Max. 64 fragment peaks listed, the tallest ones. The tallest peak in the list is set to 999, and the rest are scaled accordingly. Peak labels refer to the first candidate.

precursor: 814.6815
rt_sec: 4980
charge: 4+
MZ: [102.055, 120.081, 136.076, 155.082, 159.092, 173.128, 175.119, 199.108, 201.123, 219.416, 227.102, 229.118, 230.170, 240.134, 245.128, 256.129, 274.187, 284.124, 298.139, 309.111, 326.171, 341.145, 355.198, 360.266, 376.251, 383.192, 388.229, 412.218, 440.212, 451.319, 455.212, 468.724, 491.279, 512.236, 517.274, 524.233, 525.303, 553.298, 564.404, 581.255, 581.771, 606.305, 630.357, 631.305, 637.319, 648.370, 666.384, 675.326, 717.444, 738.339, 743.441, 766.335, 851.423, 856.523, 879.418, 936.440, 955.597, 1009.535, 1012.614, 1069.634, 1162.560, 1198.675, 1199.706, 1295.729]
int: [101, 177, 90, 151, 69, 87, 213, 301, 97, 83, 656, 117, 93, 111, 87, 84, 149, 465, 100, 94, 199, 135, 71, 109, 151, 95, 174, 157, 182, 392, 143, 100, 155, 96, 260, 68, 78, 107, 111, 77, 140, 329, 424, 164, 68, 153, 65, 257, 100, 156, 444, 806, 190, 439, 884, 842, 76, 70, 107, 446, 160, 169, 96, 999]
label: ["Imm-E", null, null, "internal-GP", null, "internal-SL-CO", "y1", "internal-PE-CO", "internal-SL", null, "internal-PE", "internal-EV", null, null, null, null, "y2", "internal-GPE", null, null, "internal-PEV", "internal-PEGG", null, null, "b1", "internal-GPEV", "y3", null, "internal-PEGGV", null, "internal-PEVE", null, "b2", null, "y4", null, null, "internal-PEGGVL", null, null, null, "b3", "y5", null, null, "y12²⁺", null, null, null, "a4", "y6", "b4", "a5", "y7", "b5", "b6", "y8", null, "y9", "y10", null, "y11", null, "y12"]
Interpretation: [+304.2071]-ADDC[+57.0215]IGPEVESLVASLPEGGVLLLENVR
Chance of being right: 99%
PTMs: a TMTpro tag on the N-terminus and carbamidomethylation on C4
Formula: C135[13C]7H236N34[15N]2O48S
Calculated mass: 3254.7029 Da
Share of listed intensity explained: 76%
Protein: Phosphoglycerate kinase 1, chloroplastic (PGK1, Q9LD57)
Location: 170-197
Precursor neutral mass: 3254.697 Da
Order not shown by the fragments: P7-L16

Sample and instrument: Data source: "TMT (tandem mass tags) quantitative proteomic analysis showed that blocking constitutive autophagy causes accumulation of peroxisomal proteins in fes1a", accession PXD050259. Source organism: Arabidopsis thaliana. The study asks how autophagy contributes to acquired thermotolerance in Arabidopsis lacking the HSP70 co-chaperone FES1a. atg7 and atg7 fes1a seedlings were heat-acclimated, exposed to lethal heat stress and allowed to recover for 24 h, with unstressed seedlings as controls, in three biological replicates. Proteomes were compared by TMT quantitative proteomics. Conditions of this sample: material: seedlings; medium: MS solid medium. Peptides were produced with trypsin as the protease. Note that the data were acquired on Q Exactive HF with HCD fragmentation.